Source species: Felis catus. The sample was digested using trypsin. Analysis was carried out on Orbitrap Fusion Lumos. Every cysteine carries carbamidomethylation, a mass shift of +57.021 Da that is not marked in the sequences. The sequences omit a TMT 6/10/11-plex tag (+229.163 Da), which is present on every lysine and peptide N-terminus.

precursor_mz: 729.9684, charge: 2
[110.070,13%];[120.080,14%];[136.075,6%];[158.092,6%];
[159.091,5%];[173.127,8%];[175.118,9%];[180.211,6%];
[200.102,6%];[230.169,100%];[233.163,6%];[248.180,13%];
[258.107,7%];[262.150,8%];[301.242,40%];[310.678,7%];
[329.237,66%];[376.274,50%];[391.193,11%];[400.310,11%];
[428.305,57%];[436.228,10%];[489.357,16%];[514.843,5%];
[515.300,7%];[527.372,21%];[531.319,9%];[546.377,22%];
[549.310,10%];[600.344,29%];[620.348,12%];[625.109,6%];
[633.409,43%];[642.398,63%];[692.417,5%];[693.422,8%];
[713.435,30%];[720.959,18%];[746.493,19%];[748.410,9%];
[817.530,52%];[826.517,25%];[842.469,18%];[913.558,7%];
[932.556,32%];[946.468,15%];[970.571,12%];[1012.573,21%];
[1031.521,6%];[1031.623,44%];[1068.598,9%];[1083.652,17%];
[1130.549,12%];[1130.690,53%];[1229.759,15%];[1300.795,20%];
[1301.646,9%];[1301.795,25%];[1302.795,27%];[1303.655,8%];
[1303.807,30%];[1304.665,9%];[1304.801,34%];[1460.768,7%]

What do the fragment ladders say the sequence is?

The neutral mass is 1457.922 Da for the 2+ precursor at m/z 729.9684.

Series: y; read from: C-terminus; start: water plus a proton (19.018):
y1 376.274: +357.256 = K(+229.16)
y2 489.357: +113.083 = L/I
y3 546.377: +57.020 = G
y4 633.409: +87.032 = S
y5 746.493: +113.084 = L/I
y6 817.530: +71.037 = A
y7 932.556: +115.026 = D
y8 1031.623: +99.067 = V
y9 1130.690: +99.067 = V
Step from the final y ion to the whole peptide (MH+): 328.24 = V with the terminal +229.16

The b-ion series, read from the N-terminus, with a start of 1.007 (one proton):
b1 329.237: +328.230 = V with the terminal +229.16
b2 428.305: +99.068 = V
b3 527.372: +99.067 = V
b4 642.398: +115.026 = D
b5 713.435: +71.037 = A
b6 826.517: +113.082 = L/I
b7 913.558: +87.041 = S
b8 970.571: +57.013 = G
b9 1083.652: +113.081 = L/I
Remainder from the last b ion to MH+ minus water: 357.27 = K(+229.16)

The peptide matched here is VVVDALSGLK; its mass is calculated as 1457.922 Da. These steps cannot tell L from I.

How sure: 0.99
Fragment assignments: 230.169 is cleaved tag, 329.237 is b(1), 642.398 is b(4), 428.305 is b(2), 1130.690 is y(9), 817.530 is y(6), 376.274 is y(1), 1031.623 is y(8), 633.409 is y(4), 301.242 is a(1), 932.556 is y(7), 713.435 is b(5), 826.517 is b(6), 546.377 is y(3), 527.372 is b(3), 746.493 is y(5), 720.959 is p-H2O 2+, 1083.652 is b(9), 489.357 is y(2), 970.571 is b(8), 400.310 is a(2), 913.558 is b(7)